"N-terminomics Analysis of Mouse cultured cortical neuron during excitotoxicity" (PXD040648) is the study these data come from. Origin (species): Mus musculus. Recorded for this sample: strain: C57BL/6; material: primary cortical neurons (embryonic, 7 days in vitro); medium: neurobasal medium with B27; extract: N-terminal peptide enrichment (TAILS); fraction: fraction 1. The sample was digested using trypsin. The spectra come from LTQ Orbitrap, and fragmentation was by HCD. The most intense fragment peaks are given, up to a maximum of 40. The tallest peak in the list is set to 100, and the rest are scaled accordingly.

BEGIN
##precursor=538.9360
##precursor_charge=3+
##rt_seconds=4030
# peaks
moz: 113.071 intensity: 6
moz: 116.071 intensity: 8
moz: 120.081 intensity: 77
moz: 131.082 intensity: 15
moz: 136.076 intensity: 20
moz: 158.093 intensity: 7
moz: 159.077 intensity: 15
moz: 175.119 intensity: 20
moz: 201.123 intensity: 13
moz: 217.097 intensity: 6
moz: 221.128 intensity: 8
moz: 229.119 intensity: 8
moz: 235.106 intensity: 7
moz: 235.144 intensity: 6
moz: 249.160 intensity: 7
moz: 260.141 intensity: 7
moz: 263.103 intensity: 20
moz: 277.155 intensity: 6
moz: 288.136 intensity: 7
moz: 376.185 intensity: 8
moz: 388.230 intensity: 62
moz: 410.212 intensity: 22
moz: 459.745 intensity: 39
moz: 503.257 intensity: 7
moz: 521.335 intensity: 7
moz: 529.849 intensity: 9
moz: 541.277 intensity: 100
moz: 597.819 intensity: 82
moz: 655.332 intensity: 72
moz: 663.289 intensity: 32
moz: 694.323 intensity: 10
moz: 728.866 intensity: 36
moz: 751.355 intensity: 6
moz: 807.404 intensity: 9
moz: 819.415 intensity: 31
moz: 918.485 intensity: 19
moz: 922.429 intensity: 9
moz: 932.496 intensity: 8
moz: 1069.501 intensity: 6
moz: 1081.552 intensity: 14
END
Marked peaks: [(175.119, "y1 +R"), (388.230, "y4 +GVG"), (503.257, "y5 +D"), (663.289, "y6 +C(cam)"), (819.415, "y7 +K(me2)"), (410.212, "y7++"), (918.485, "y8 +V"), (459.745, "y8++"), (1081.552, "y9 +Y"), (541.277, "y9++"), (597.819, "y10++ +I"), (655.332, "y11++ +D"), (728.866, "y12++ +F"), (159.077, "b2 +GT"), (158.093, "y1-NH3"), (288.136, "b3-H2O"), (131.082, "a2"), (201.123, "int(DI-CO)"), (229.119, "int(DI)"), (235.106, "int(FD-CO)"), (249.160, "int(IY-CO)"), (263.103, "int(FD)"), (277.155, "int(IY)"), (376.185, "int(FDI)"), (120.081, "imm(F)"), (136.076, "imm(Y)")]
Interpretation: GTFDIYVK(me2)C(cam)DGVGR
Confidence: fairly confident, 90%
Backbone bonds with an ion: 10 of 13 | Protein: cAMP-dependent protein kinase type II-beta regulatory subunit (Prkar2b, P31324) | Location: 195-208 | Organism: Mus musculus | Residues whose order the peaks leave open: G1-T2, G11-G13